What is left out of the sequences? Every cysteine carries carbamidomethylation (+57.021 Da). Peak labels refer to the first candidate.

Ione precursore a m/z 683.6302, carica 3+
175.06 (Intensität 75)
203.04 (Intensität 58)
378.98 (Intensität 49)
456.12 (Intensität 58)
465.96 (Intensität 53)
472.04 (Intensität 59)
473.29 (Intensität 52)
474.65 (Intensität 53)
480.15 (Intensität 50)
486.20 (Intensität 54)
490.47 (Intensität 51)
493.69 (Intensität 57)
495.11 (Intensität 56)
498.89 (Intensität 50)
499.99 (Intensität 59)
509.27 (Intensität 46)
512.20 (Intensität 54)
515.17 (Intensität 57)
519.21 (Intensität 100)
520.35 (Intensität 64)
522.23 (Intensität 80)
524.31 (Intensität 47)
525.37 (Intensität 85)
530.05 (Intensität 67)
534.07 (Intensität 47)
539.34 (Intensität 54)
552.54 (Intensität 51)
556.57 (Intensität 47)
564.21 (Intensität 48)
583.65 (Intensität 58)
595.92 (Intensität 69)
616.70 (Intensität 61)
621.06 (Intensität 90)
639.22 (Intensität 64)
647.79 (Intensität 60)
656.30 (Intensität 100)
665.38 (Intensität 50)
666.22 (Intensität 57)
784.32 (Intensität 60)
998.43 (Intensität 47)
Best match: no confident match
Observed mass: 2047.869 Da

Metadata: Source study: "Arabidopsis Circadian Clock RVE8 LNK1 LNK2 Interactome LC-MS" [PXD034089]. The sample comes from Arabidopsis thaliana. Experimental condition: material: seedlings; medium: half-strength Murashige and Skoog agar with 1% sucrose; setting: 12 h light:12 h dark, 22 °C; treatment: RVE8-HFC bait; genotype: RVE8p::RVE8-HFC in rve8-1 mutant; time: ZT9. Acquisition was done on Orbitrap Fusion Lumos. Fragment m/z values are accurate only to about 0.5.